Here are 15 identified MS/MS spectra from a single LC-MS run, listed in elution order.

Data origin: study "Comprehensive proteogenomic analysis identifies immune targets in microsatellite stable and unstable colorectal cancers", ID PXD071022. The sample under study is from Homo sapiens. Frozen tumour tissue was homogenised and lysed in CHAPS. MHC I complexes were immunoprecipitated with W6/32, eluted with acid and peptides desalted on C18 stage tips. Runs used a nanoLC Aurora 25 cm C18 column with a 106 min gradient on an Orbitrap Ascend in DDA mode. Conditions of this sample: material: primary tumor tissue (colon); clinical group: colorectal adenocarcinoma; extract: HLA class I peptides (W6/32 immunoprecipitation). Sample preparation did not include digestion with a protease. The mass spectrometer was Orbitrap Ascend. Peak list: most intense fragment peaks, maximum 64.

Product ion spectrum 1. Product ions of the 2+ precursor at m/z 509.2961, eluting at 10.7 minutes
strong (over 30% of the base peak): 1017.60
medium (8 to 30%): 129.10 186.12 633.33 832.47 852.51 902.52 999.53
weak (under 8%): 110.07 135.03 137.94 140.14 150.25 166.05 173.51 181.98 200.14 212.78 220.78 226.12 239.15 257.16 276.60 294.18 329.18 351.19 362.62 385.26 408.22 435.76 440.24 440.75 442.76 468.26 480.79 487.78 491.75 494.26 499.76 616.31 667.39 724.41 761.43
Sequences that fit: {"GKAKPQNKF": "99%"}
Formula: C46H76N14O12 | Monoisotopic mass: 1016.5767 Da | Observed mass: 1016.578 Da | Order not fixed by the main ion series: P5-Q6
Ions assigned:
y2	294.18
y3	408.22
y5	633.33
y6	761.43
y7	832.47
y8^2	480.79
b2	186.12
b3	257.16
b4	385.26
b7	724.41
b8	852.51
y5-NH3	616.31
b3-H2O	239.15
int KPQN	468.26

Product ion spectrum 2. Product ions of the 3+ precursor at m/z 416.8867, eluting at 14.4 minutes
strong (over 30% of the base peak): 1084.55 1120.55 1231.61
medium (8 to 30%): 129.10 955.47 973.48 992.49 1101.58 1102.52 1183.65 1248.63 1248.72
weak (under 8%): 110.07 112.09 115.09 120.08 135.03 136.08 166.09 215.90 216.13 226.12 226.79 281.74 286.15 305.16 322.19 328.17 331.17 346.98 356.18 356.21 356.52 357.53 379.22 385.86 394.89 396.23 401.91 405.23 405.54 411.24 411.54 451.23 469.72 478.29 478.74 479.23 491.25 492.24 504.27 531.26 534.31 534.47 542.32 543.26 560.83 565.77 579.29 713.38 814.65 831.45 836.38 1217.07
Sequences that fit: {"KQREQQERF": "99%"}
Formula: C52H85N19O17 | Monoisotopic mass: 1247.6371 Da | Observed mass: 1247.638 Da | Order not fixed by the main ion series: R3-Q5
Ions assigned:
y1	166.09
y2	322.19
y3	451.23
y3^2	226.12
y4	579.29
y7	992.49
y8	1120.55
y2-NH3	305.16
b2-H2O^2	120.08
b3-NH3	396.23
R-NH3 immonium	112.09

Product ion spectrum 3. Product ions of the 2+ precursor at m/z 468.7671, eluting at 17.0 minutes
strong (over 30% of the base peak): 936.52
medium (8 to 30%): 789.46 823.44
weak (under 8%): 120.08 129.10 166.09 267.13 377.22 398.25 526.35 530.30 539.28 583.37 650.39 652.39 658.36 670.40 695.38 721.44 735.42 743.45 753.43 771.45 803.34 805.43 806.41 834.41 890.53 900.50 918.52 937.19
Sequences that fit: {"IQRKGSTF": "99%"}
Formula: C41H69N13O12 | Monoisotopic mass: 935.5189 Da | Observed mass: 935.520 Da | Order not fixed by the main ion series: none
Ions assigned:
y1	166.09
y2	267.13
y5	539.28
y6	695.38
y7	823.44
b3	398.25
b4	526.35
b5	583.37
b6	670.40
b7	771.45
y7-H2O	805.43
y7-NH3	806.41
b6-H2O	652.39
b7-H2O	753.43
b7-H2O^2	377.22
a7	743.45
precursor	936.52
F immonium	120.08

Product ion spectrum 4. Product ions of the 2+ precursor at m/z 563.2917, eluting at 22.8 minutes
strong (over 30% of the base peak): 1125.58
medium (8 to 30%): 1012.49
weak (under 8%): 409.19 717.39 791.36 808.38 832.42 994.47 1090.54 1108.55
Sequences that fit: {"HRDQRDVSL": "90%"}
Formula: C45H76N18O16 | Monoisotopic mass: 1124.5687 Da | Observed mass: 1124.569 Da | Order not fixed by the main ion series: H1-R2, Q4-D6, V7-L9
Ions assigned:
y6	717.39
y7	832.42
b3	409.19
b6	808.38
b6-NH3	791.36
precursor	1125.58

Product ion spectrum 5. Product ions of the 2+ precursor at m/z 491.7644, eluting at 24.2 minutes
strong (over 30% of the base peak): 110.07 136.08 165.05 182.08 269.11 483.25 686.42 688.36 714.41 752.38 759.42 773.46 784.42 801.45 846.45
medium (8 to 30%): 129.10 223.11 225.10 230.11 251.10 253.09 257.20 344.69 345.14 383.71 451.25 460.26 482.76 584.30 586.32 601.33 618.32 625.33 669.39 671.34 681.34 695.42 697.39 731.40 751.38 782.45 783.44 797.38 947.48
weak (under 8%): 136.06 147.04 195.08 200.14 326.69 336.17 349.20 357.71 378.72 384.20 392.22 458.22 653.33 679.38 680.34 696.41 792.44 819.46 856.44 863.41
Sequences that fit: {"KKTENISY": "90%", "KLSSANISY": "5%"}
Formula: C43H71N11O15 | Monoisotopic mass: 981.5131 Da | Observed mass: 981.514 Da | Order not fixed by the main ion series: T3-N5
Ions assigned for the first candidate:
y1	182.08
y2	269.11
b2	257.20
b5	601.33
b6	714.41
b6^2	357.71
b7	801.45
y2-H2O	251.10
b5-NH3	584.30
b6-H2O	696.41
b6-NH3	697.39
b6-NH3^2	349.20
b7-H2O	783.44
b7-NH3	784.42
b7-H2O^2	392.22
a6	686.42
precursor-H2O^2	482.76
precursor-NH3^2	483.25
int TEN	345.14
int TENI	458.22
Y immonium	136.08

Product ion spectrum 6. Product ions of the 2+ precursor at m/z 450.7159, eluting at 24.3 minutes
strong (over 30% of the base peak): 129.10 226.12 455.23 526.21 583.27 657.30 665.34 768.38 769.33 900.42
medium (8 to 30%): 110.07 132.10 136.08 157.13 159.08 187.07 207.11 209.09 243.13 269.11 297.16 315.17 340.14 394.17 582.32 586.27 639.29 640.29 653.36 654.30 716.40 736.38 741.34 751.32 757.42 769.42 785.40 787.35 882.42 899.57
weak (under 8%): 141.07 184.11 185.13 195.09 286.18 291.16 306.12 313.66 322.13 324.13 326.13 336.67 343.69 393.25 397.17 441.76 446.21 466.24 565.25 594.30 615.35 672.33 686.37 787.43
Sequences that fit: {"DKAMHGEL": "99%"}
Formula: C37H61N11O13S | Monoisotopic mass: 899.4171 Da | Observed mass: 899.417 Da | Order not fixed by the main ion series: none
Ions assigned:
y1	132.10
y4	455.23
y5	586.27
y6	657.30
y7	785.40
b3	315.17
b4	446.21
b5	583.27
b6	640.29
b7	769.33
y2-H2O	243.13
y6-H2O	639.29
y7-NH3	768.38
b2-H2O	226.12
b3-H2O	297.16
b5-H2O	565.25
b7-H2O	751.32
a7	741.34
precursor	900.42
int HGE-H2O	306.12
int HGE	324.13
int MHG	326.13
int AMH	340.14
int AMHG	397.17
H immonium	110.07

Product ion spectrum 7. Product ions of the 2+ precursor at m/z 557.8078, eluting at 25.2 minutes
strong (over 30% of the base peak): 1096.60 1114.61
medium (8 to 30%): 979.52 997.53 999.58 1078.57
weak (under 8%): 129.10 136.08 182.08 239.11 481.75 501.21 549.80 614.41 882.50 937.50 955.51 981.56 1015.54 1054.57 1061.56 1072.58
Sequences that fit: {"DRNDRAIRV": "90%"}
Formula: C44H79N19O15 | Monoisotopic mass: 1113.6003 Da | Observed mass: 1113.601 Da | Order not fixed by the main ion series: R2-D4, R5-R8
Ions assigned:
y5	614.41
y8	999.58
b4	501.21
b8	997.53
y8-H2O	981.56
b8-H2O	979.52
precursor	1114.61

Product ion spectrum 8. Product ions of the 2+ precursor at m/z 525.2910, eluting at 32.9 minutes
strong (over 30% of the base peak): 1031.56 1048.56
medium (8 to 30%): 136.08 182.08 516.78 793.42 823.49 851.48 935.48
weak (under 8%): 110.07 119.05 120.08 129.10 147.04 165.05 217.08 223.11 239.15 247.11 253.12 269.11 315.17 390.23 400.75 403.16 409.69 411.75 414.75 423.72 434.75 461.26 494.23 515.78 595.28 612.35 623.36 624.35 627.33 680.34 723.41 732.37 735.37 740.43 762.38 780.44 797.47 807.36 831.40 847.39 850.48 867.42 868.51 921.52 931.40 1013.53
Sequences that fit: {"QKLRDVGAY": "99%"}
Formula: C46H76N14O14 | Monoisotopic mass: 1048.5665 Da | Observed mass: 1048.567 Da | Order not fixed by the main ion series: R4-V6
Ions assigned:
y1	182.08
y2	253.12
y6	680.34
y7	793.42
y8	921.52
y8^2	461.26
b6	740.43
b7	797.47
b8	868.51
b8^2	434.75
b2-H2O	239.15
b5-H2O	623.36
b5-NH3	624.35
b6-NH3	723.41
b7-NH3	780.44
b7-H2O^2	390.23
b8-H2O	850.48
b8-NH3	851.48
precursor-NH3^2	516.78
Y immonium	136.08

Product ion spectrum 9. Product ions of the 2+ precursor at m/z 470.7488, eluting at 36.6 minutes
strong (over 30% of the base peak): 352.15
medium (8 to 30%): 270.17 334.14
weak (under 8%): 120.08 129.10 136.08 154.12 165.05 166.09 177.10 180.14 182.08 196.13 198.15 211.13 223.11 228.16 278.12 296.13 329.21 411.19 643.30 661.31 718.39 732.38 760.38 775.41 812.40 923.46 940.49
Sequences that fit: {"KKGPSGYGF": "90%"}
Formula: C44H65N11O12 | Monoisotopic mass: 939.4814 Da | Observed mass: 939.483 Da | Order not fixed by the main ion series: K2-Y7
Ions assigned:
y1	166.09
y2	223.11
y8	812.40
b7	718.39
b8	775.41
precursor	940.49
F immonium	120.08
Y immonium	136.08

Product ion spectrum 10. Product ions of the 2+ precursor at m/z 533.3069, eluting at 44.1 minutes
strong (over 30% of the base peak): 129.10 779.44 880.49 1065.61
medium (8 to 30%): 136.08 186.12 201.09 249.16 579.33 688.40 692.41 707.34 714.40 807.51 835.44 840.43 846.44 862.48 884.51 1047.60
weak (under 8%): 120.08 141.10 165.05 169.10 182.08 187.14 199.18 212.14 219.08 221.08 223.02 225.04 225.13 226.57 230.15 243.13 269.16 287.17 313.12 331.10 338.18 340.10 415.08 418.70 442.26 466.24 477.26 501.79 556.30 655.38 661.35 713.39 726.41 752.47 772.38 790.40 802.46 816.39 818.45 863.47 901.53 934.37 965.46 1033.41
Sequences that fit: {"GKTSLLQRY": "99%"}
Formula: C47H80N14O14 | Monoisotopic mass: 1064.5978 Da | Observed mass: 1064.599 Da | Order not fixed by the main ion series: G1-K2
Ions assigned:
y1	182.08
y2	338.18
y3	466.24
y4	579.33
y5	692.41
y6	779.44
y7	880.49
b2	186.12
b3	287.17
y7-H2O	862.48
y7-NH3	863.47
b2-NH3	169.10
b3-H2O	269.16
precursor	1065.61
Y immonium	136.08

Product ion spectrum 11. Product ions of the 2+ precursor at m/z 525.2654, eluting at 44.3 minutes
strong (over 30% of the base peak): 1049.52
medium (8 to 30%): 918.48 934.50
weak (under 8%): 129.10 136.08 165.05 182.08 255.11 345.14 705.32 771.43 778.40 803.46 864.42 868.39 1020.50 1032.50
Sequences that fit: {"DRMIVREM": "90%"}
Formula: C42H76N14O13S2 | Monoisotopic mass: 1048.5158 Da | Observed mass: 1048.516 Da | Order not fixed by the main ion series: M3-R6, E7-M8
Ions assigned:
y6	778.40
y7	934.50
b6	771.43
b2-NH3	255.11
precursor	1049.52

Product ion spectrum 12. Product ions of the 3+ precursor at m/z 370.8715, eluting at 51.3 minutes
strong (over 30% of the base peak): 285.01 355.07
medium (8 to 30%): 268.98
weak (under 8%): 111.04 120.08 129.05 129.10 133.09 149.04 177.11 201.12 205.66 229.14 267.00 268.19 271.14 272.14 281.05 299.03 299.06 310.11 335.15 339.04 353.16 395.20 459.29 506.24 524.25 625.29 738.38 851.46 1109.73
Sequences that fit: {"MKILTERGY": "90%"}
Formula: C49H83N13O14S | Monoisotopic mass: 1109.5903 Da | Observed mass: 1109.593 Da | Order not fixed by the main ion series: M1-K2, R7-Y9
Ions assigned:
y3	395.20
y4	524.25
y5	625.29
y6	738.38
y7	851.46
y4-H2O	506.24

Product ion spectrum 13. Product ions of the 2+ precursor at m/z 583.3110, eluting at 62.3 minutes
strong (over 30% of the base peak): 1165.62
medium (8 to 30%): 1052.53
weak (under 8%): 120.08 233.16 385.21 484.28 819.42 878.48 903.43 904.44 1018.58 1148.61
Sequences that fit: {"MRIFRDQSL": "90%"}
Formula: C50H84N16O14S | Monoisotopic mass: 1164.6074 Da | Observed mass: 1164.607 Da | Order not fixed by the main ion series: M1-R2, I3-D6, Q7-L9
Ions assigned:
y7	878.48
b6	819.42
precursor	1165.62
F immonium	120.08

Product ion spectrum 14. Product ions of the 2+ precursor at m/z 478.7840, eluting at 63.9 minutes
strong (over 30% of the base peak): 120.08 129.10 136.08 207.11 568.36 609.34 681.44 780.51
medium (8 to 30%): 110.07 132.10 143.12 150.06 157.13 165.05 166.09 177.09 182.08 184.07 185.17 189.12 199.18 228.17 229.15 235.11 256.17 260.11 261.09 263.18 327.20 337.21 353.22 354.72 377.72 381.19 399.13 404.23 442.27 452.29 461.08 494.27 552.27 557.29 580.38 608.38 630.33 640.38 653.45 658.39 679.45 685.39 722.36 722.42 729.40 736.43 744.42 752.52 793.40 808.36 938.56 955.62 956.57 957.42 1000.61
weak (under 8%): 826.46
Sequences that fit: {"VKVPVGVQM": "90%"}
Formula: C43H77N11O11S | Monoisotopic mass: 955.5525 Da | Observed mass: 955.553 Da | Order not fixed by the main ion series: V1-K2, P4-G6
Ions assigned:
y1	150.06
y6	630.33
y7	729.40
b2	228.17
b6	580.38
b7	679.45
y2-H2O	260.11
y2-NH3	261.09
precursor	956.57

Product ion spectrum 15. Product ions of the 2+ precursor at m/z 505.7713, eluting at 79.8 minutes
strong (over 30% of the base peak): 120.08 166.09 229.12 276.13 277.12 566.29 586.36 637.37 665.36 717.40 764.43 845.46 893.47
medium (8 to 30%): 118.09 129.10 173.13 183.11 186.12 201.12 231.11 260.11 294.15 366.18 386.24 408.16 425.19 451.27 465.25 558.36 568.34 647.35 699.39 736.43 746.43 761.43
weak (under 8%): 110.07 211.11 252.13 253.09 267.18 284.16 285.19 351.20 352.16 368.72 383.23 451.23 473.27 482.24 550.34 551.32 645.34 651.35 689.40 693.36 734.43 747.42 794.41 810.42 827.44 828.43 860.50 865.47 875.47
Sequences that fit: {"GKVTSIMQF": "99%"}
Formula: C45H75N11O13S | Monoisotopic mass: 1009.5267 Da | Observed mass: 1009.528 Da | Order not fixed by the main ion series: G1-K2
Ions assigned:
y1	166.09
y2	294.15
y3	425.19
b2	186.12
b3	285.19
b4	386.24
b5	473.27
b6	586.36
b7	717.40
b8	845.46
y2-H2O	276.13
y2-NH3	277.12
y3-NH3	408.16
b3-H2O	267.18
b6-H2O	568.34
b7-H2O	699.39
b8-H2O	827.44
b8-NH3	828.43
a6	558.36
a7	689.40
F immonium	120.08